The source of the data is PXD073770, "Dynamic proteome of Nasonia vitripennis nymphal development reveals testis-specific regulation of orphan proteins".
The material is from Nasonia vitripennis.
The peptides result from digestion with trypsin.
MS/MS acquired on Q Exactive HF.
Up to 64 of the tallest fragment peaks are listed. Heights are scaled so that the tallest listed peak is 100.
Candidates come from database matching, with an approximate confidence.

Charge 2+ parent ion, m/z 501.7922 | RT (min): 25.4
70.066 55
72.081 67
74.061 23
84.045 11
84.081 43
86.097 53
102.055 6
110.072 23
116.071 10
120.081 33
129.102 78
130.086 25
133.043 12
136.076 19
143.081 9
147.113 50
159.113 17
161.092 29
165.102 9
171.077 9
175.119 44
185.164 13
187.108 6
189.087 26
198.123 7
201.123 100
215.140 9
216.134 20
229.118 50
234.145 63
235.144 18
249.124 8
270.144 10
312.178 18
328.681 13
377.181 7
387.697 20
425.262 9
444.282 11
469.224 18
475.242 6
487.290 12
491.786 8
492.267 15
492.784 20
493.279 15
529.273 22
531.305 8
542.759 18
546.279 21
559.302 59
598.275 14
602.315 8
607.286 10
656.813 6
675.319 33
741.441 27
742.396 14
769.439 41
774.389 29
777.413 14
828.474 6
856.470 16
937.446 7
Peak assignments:
129.102  y1-H2O
234.145  y2
559.302  b5
70.066  Imm-P
86.097  Imm-L/I
147.113  y1
84.081  Imm-K-NH3
769.439  b7
741.441  a7
130.086  y1-NH3
216.134  y2-H2O
492.784  p-H2O²⁺
856.470  b8
493.279  p-NH3²⁺
328.681  b6²⁺
444.282  y4
531.305  a5
828.474  a8
Match: RLMSAPLSK
Estimated confidence: 99%
Mods: none | Precursor error: +0.7 ppm | Cleavages seen: 4 of 8 | Measured neutral mass: 1001.570 Da | Residues whose order the peaks leave open: R1-A5
Further peaks fit a co-eluting peptide: DIVEAHYR/2 at m/z 501.75, with y1 175.119, b2 229.118, y3 475.242, y4 546.279, y5 675.319, y6 774.389